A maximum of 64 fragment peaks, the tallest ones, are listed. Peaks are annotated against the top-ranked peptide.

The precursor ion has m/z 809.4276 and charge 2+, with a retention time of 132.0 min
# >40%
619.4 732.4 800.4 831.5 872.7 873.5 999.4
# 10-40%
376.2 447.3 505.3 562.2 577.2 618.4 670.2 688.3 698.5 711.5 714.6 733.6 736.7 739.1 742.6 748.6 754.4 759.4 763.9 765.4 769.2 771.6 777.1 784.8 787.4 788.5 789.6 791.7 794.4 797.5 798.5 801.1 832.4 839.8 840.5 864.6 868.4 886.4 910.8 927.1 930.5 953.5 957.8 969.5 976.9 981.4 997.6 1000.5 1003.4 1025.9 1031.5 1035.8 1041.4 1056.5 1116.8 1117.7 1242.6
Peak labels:
mz,ion
376.2,y1 +K[TMT6plex]
447.3,y2 +A
562.2,y3 +D
619.4,y4 +G
732.4,y5 +I
831.5,y6 +V
930.5,y7 +V
1116.8,y8 +W
688.3,b5
787.4,b6 +V
886.4,b7 +V
999.4,b8 +I
1056.5,b9 +G
1242.6,b11 +DA
670.2,b5-H2O
769.2,b6-H2O
868.4,b7-H2O
981.4,b8-H2O
800.4,p-H2O++
733.6,y5 iso1
832.4,y6 iso1
1000.5,b8 iso1
1117.7,y8 iso1
Putative peptide: EEGWWVVIGDAK[TMT6plex] [near certain]
Chemical formula: C73[13C]4H113N16[15N]O21
Precursor mass error: +0.3 ppm
Matched intensity: 44%
Cleavages seen: 8 of 11
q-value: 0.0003
Protein: U5 small nuclear ribonucleoprotein 200 kDa helicase (SNRNP200, O75643)
Order not shown by the fragments: E1-W4

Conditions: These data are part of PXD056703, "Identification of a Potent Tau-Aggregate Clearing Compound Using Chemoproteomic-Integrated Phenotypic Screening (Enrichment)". The material is from Homo sapiens. The peptides result from digestion with trypsin. Which instrument and fragmentation? Orbitrap Fusion Lumos and CID. Low-resolution MS/MS; allow 0.5 m/z on fragment masses.